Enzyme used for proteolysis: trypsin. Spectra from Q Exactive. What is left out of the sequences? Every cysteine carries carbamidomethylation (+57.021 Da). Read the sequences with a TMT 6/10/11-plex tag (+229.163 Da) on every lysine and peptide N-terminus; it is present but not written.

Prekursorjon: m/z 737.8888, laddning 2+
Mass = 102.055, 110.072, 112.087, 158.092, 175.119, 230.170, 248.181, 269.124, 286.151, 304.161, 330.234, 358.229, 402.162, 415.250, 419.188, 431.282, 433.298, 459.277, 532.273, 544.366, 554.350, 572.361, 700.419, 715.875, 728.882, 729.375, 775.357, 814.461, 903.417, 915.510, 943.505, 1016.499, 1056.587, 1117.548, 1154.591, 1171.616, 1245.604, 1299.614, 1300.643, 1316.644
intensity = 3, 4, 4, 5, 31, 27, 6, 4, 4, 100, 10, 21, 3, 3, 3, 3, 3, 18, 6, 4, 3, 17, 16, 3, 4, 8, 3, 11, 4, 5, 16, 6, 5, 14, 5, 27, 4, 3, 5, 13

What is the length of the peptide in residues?
Peptide length = 10 residues.

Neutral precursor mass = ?
Applying (m/z − 1.00728) × 2 yields 1473.763 Da.

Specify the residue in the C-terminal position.
Arginine [R].

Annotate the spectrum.
mz,ion
102.06,imm(E)
112.09,imm(R-NH3)
158.09,y1-NH3
175.12,y1
230.17,intact tag
286.15,y2-H2O
304.16,y2
330.23,a1
358.23,b1
402.16,y3-NH3
419.19,y3
431.28,a2
459.28,b2
532.27,y4
544.37,a3
554.35,b3-H2O
572.36,b3
700.42,b4
728.88,parent-H2O²⁺
729.38,parent-NH3²⁺
775.36,y6
814.46,b5
903.42,y7
915.51,a6
943.51,b6
1016.50,y8
1056.59,b7
1117.55,y9
1154.59,b8-NH3
1171.62,b8

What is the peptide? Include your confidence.
QTIQNELDER 99%

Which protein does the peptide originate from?
Phenylalanine--tRNA ligase alpha subunit (pheS, P68849), residues 68 to 77 (not unique: other genes encoding it, 2).

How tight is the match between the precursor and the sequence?
The error is +0.3 ppm relative to the theoretical m/z of 737.8886.

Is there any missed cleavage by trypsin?
No, none.

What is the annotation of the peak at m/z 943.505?
Ion: b6. m/z: 943.505. Corresponds to the first 6 residues (QTIQNE), charge 1+.